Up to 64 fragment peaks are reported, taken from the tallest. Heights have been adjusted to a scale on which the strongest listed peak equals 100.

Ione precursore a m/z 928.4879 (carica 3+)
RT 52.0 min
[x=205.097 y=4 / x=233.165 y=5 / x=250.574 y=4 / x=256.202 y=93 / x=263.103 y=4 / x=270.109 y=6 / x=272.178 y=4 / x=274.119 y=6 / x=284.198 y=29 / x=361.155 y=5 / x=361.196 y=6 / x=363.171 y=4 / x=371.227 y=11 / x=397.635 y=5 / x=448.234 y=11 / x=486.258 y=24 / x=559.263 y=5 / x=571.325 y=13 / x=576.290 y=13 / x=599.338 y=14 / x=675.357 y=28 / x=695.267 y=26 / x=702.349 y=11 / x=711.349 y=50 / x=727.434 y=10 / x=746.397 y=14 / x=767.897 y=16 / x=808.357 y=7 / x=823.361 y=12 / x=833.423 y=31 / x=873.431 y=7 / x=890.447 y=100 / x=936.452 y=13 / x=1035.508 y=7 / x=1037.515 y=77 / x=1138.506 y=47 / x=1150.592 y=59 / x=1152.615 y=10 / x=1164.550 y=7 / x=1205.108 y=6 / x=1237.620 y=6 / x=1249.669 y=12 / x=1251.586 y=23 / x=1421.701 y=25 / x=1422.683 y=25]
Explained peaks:
- 205.097: internal FG
- 256.202: a2
- 263.103: internal FD
- 270.109: internal PGD
- 274.119: internal SW
- 284.198: b2
- 361.196: y2
- 371.227: b3
- 448.234: y3
- 486.258: b4
- 559.263: y4-17
- 576.290: y4
- 599.338: b5
- 675.357: y5
- 695.267: internal PGDYFD
- 702.349: b12-18^2
- 711.349: b12^2
- 727.434: b6
- 746.397: y6
- 767.897: b13^2
- 833.423: y7
- 873.431: y8-17
- 890.447: y8
- 1037.515: y9
- 1150.592: y10
- 1249.669: y11
- 1421.701: b12
ID: [+57.0215]-ILSDLKPGDYFDLVLFGSAVQSWR 70%
Neutral mass: 2782.442 Da

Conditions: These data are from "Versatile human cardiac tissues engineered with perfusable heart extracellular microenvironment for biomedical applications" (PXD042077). Sample origin: Sus scrofa domesticus. Sample details: material: decellularized heart extracellular matrix hydrogel. Digestion enzyme: trypsin. Acquisition details: instrument Q Exactive HF, fragmentation HCD.